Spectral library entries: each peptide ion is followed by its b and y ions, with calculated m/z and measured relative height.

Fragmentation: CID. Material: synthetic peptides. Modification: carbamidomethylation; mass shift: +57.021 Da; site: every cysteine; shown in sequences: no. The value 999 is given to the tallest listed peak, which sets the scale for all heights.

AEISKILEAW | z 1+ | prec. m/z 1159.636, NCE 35
401.203	30 "b4"
529.298	90 "b5"
642.382	440 "b6"
755.466	300 "b7"
759.440	30 "y6"
846.472	50 "y7"
884.509	450 "b8"
955.546	999 "b9"
959.556	60 "y8"

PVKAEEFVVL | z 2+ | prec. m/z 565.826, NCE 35
197.128	10 "b2"
231.170	140 "y2"
325.223	20 "b3"
330.239	20 "y3"
396.261	30 "b4"
450.745	380 "b8^2"
477.307	60 "y4"
500.279	999 "b9^2"
525.303	60 "b5"
606.350	30 "y5"
654.346	60 "b6"
801.414	40 "b7"
900.483	480 "b8"
934.524	40 "y8"
999.551	60 "b9"

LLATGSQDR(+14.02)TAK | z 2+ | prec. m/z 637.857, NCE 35
218.150	20 "y2"
227.175	150 "b2"
298.213	60 "b3"
319.198	30 "y3"
366.704	20 "y6^2"
399.260	40 "b4"
410.220	30 "y7^2"
438.730	70 "y8^2"
456.282	20 "b5"
489.314	909 "y4"
524.773	999 "y10^2"
529.285	20 "b10^2"
543.314	30 "b6"
564.804	40 "b11^2"
581.315	220 "y11^2"
604.341	110 "y5"
732.400	90 "y6"
786.399	210 "b8"
819.432	150 "y7"
876.453	410 "y8"
956.516	40 "b9"
977.501	270 "y9"
1048.538	340 "y10"
1057.564	60 "b10"
1128.601	190 "b11"

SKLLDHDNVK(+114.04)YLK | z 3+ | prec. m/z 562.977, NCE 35
216.134	100 "b2"
260.197	20 "y2"
329.218	40 "b3"
347.698	20 "b6^2"
382.737	20 "y5^2"
405.211	70 "b7^2"
423.260	50 "y3"
439.758	20 "y6^2"
442.302	30 "b4"
462.233	40 "b8^2"
497.272	50 "y7^2"
511.767	70 "b9^2"
557.329	60 "b5"
565.801	20 "y8^2"
623.315	100 "y9^2"
632.836	60 "b10^2"
665.398	140 "y4"
679.857	380 "y10^2"
694.388	20 "b6"
714.367	50 "b11^2"
736.399	999 "y11^2"
764.466	40 "y5"
770.910	110 "b12^2"
809.415	20 "b7"
878.509	70 "y6"
993.536	30 "y7"
1022.527	10 "b9"

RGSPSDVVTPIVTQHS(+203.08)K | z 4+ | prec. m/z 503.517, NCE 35
199.611	10 "b4^2"
214.130	20 "b2"
243.127	40 "b5^2"
300.640	40 "b6^2"
301.162	70 "b3"
350.175	500 "b7^2"
351.674	30 "y4^2"
371.536	100 "y8^3"
399.709	649 "b8^2"
402.198	20 "y5^2"
405.219	230 "y9^3"
437.224	10 "y2"
438.242	180 "y10^3"
450.233	549 "b9^2"
451.733	40 "y6^2"
471.265	300 "y11^3"
485.247	260 "b5"
555.301	100 "b11^2"
556.801	959 "y8^2"
570.968	10 "y14^3"
574.283	10 "y3"
600.274	500 "b6"
604.835	20 "b12^2"
607.325	999 "y9^2"
618.986	10 "y16^3"
656.859	979 "y10^2"
699.342	320 "b7"
706.393	120 "y11^2"
763.907	230 "y12^2"
798.410	70 "b8"
803.389	10 "y5"
807.423	10 "y13^2"
899.458	10 "b9"
1109.595	10 "b11"

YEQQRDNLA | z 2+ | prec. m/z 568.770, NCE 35
203.139	30 "y2"
293.113	90 "b2"
421.172	30 "b3"
422.717	70 "y7^2"
432.209	10 "y4"
467.704	100 "b7^2"
524.246	999 "b8^2"
549.230	40 "b4"
588.310	70 "y5"
705.331	60 "b5"
716.369	70 "y6"
820.358	50 "b6"
844.427	160 "y7"
934.401	80 "b7"
973.470	10 "y8"

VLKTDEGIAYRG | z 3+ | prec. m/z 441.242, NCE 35
171.131	20 "b3^2"
213.160	60 "b2"
232.140	20 "y2"
233.624	120 "y4^2"
290.166	60 "y5^2"
318.677	40 "y6^2"
341.255	120 "b3"
343.690	20 "b6^2"
372.200	80 "b7^2"
383.198	20 "y7^2"
395.204	300 "y3"
428.742	310 "b8^2"
464.261	130 "b9^2"
466.241	999 "y4"
555.283	440 "y10^2"
557.329	30 "b5"
579.325	30 "y5"
611.825	110 "y11^2"
623.843	60 "b11^2"
636.346	20 "y6"
686.372	60 "b6"
743.393	260 "b7"
856.477	50 "b8"

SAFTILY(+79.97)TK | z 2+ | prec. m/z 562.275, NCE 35
248.160	50 "y2"
306.145	100 "b3"
407.193	160 "b4"
483.241	559 "y7^2"
491.190	519 "y3"
518.759	10 "y8^2"
520.277	330 "b5"
604.274	999 "y4"
633.361	250 "b6"
717.358	340 "y5"
818.406	400 "y6"
876.390	90 "b7"
965.474	210 "y7"
977.438	30 "b8"

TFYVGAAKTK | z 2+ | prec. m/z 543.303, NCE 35
248.160	80 "y2"
249.123	400 "b2"
376.255	50 "y3"
412.187	549 "b3"
419.727	529 "b8^2"
447.293	120 "y4"
470.250	10 "b9^2"
492.779	160 "y9^2"
511.255	180 "b4"
518.330	120 "y5"
568.277	20 "b5"
575.351	989 "y6"
639.314	40 "b6"
674.420	629 "y7"
710.351	50 "b7"
837.483	999 "y8"
838.446	360 "b8"
939.493	80 "b9"

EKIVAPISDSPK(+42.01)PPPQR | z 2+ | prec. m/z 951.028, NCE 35
371.229	80 "b3"
400.230	40 "y3"
419.755	10 "b8^2"
470.297	50 "b4"
497.283	80 "y4"
541.334	100 "b5"
569.311	10 "b11^2"
575.796	10 "y10^2"
594.336	480 "y5"
632.338	10 "y11^2"
638.387	10 "b6"
680.865	50 "y12^2"
716.383	30 "y13^2"
751.471	40 "b7"
764.441	10 "y6"
765.917	20 "y14^2"
799.943	30 "b15^2"
822.459	60 "y15^2"
838.503	50 "b8"
861.494	160 "y7"
886.507	110 "y16^2"
1040.562	60 "b10"
1063.553	70 "y9"
1150.585	210 "y10"
1263.669	20 "y11"
1307.721	270 "b12"
1360.722	999 "y12"
1404.773	30 "b13"
1431.759	360 "y13"
1501.826	10 "b14"
1530.828	160 "y14"
1643.911	20 "y15"
1726.937	30 "b16"

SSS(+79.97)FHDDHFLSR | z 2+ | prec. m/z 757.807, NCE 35
262.151	30 "y2"
375.235	50 "y3"
445.212	20 "y7^2"
489.138	10 "b4"
497.159	20 "b8^2"
513.741	90 "y8^2"
522.303	70 "y4"
570.693	80 "b9^2"
587.275	999 "y9^2"
626.197	60 "b5"
627.235	50 "b10^2"
659.362	260 "y5"
670.775	170 "y10^2"
714.291	70 "y11^2"
741.224	60 "b6"
774.389	100 "y6"
856.251	50 "b7"
889.416	100 "y7"
993.310	20 "b8"
1026.475	70 "y8"
1140.378	10 "b9"
1173.544	90 "y9"
1253.462	20 "b10"

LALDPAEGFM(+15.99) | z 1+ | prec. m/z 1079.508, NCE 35
370.143	10 "y3"
413.239	30 "b4"
499.186	60 "y4"
510.292	10 "b5"
570.223	20 "y5"
581.329	80 "b6"
667.276	999 "y6"
710.372	350 "b7"
767.393	160 "b8"
782.303	230 "y7"
895.387	140 "y8"
914.462	849 "b9"
966.424	10 "y9"

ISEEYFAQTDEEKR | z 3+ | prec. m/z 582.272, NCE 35
201.123	500 "b2"
303.214	250 "y2"
389.190	125 "y6^2"
453.220	125 "y7^2"
459.209	250 "b4"
562.273	500 "y9^2"
622.272	125 "b5"
643.804	999 "y10^2"